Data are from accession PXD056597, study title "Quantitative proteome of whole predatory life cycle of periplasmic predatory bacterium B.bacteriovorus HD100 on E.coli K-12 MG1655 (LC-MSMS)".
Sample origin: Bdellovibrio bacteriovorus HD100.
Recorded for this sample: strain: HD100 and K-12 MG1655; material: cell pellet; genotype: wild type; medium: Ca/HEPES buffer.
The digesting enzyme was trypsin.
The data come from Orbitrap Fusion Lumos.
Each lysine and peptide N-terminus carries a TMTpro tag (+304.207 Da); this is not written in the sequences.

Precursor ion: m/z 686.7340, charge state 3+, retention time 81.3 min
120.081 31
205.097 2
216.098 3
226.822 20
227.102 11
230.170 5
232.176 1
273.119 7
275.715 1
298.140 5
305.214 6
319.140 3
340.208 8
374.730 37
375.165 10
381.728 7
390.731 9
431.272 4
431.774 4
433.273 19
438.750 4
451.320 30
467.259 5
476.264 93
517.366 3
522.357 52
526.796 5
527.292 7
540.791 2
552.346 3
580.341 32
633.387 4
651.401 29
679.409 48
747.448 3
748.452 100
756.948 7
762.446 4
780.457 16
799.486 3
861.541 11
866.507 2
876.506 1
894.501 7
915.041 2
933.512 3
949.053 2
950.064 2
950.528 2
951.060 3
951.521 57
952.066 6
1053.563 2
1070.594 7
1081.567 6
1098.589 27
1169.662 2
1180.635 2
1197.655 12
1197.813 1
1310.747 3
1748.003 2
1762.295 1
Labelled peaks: 451.32 = y1 +K, 522.36 = y2 +A, 651.40 = y3 +E, 748.45 = y4 +P, 374.73 = y4++, 861.54 = y5 +L, 431.27 = y5++, 433.27 = b1 +Q, 580.34 = b2 +F, 679.41 = b3 +V, 780.46 = b4 +T, 894.50 = b5 +N, 951.52 = b6 +G, 1098.59 = b7 +F, 1197.66 = b8 +V, 1310.75 = b9 +L, 633.39 = y3-H2O, 762.45 = b4-H2O, 933.51 = b6-H2O, 1081.57 = b7-NH3, 1180.64 = b8-NH3, 552.35 = a2, 866.51 = a5, 1070.59 = a7, 1169.66 = a8, 205.10 = internal GF, 216.10 = internal TN, 227.10 = internal PE, 273.12 = internal TNG, 298.14 = internal PEA, 319.14 = internal NGF, 120.08 = imm. F, 305.21 = whole tag, 431.77 = y5++ isotope
Best candidate: QFVTNGFVLPEAK, 99%
Elemental formula: C84[13C]14H154N18[15N]4O25
Monoisotopic mass: 2057.1807 Da
Mass error: -0.2 ppm
Intensity explained: 73%
Bonds covered: 12 of 12
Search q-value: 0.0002
Protein: Prolyl oligopeptidase family protein (Bd3466, Q6MHS4)
Protein positions: 176-188
Organism: Bdellovibrio bacteriovorus
Residues whose order the peaks leave open: none